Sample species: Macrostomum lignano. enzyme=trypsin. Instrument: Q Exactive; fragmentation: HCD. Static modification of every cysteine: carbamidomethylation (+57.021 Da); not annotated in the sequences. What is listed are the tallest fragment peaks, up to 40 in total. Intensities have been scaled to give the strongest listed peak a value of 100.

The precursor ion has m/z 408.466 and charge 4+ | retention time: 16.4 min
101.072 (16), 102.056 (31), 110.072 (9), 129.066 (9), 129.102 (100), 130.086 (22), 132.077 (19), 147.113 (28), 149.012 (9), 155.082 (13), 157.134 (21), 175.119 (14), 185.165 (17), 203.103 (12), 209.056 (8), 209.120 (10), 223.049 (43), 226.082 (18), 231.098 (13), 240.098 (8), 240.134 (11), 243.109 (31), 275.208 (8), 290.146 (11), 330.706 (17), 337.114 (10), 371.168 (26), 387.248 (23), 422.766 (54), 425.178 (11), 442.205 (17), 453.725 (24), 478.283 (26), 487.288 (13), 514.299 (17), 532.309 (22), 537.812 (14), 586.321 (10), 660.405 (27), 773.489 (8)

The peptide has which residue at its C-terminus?
Lysine, written K.

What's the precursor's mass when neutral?
With 1.00728 as the proton mass, (m/z − 1.00728) × 4 = 1629.835 Da.

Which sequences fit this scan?
NQQADTEALKEQKK
Match probability: 0.99

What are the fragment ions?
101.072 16 immonium Q
102.056 31 immonium E
110.072 9 ?
129.066 9 ?
129.102 100 y1-18
130.086 22 y1-17
132.077 19 ?
147.113 28 y1
149.012 9 ?
155.082 13 ?
157.134 21 ?
175.119 14 ?
185.165 17 ?
203.103 12 internal TE-28
209.056 8 ?
209.120 10 ?
223.049 43 ?
226.082 18 b2-17
231.098 13 internal TE
240.098 8 ?
240.134 11 ?
243.109 31 b2
275.208 8 y2
290.146 11 ?
330.706 17 y5^2+
337.114 10 ?
371.168 26 b3
387.248 23 y6^2+
422.766 54 y7^2+
425.178 11 b4-17
442.205 17 b4
453.725 24 ?
478.283 26 y8-18^2+
487.288 13 y8^2+
514.299 17 y4-18
532.309 22 y4
537.812 14 y9^2+
586.321 10 y10-18^2+
660.405 27 y5
773.489 8 y6

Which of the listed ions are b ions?
b2, b3 and b4.

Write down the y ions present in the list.
y1, y2, y4, y5, y6, y7, y8 and y9.

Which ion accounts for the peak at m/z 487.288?
m/z 487.288 is y8^2+: the last 8 residues (EALKEQKK), charge 2+.